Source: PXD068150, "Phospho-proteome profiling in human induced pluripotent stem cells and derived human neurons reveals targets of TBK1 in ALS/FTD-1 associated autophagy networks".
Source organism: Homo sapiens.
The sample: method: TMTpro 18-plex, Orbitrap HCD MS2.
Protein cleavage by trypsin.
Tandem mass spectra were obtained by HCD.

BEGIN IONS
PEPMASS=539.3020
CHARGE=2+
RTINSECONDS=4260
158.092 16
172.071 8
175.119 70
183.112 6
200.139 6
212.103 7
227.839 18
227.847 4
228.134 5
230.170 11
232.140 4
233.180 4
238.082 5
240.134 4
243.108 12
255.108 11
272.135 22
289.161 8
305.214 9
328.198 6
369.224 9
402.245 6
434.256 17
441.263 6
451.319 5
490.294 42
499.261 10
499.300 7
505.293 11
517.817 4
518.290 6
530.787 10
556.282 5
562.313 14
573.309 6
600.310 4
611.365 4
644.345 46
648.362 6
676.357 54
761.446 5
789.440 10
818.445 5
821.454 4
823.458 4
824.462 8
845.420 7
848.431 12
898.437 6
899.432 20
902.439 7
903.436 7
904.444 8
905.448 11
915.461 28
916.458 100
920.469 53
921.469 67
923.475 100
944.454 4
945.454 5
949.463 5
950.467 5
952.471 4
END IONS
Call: [+304.2071]-EAGNINR
Match probability: 99%
Formula: C38[13C]7H77N13[15N]2O15
Calculated mass: 1076.5899 Da
Precursor mass error: -0.4 ppm
Backbone bonds with an ion: 6 of 6
Protein: Kinesin-like protein KIF15 (KIF15, Q9NS87)
Position in protein: 284-290
Fragment matches:
m/z 158.092: y1-NH3
m/z 175.119: y1
m/z 243.108: int. AGN
m/z 272.135: y2-NH3
m/z 289.161: y2
m/z 305.214: whole tag
m/z 402.245: y3
m/z 434.256: b1
m/z 499.261: y4-NH3
m/z 505.293: b2
m/z 530.787: prec-NH3^2
m/z 556.282: y5-NH3
m/z 562.313: b3
m/z 573.309: y5
m/z 644.345: y6
m/z 648.362: a4
m/z 676.357: b4
m/z 761.446: a5
m/z 789.440: b5